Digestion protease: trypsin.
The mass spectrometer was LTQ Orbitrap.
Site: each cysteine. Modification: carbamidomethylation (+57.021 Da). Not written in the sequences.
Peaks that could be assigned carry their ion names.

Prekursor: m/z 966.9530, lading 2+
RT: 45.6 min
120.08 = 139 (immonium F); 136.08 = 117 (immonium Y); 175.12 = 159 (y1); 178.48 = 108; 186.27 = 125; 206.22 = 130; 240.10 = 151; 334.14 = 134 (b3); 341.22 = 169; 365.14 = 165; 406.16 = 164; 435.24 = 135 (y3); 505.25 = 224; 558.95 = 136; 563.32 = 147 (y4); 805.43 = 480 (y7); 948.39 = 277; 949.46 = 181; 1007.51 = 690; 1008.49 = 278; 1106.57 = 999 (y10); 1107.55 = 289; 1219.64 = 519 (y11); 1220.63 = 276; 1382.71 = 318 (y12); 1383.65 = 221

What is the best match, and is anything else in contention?
1) GEFGCYIVSDGANKPYR (prob. 0.99)

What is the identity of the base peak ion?
The identity of the m/z 1106.57 peak is y10: the last 10 residues (VSDGANKPYR), charge 1+.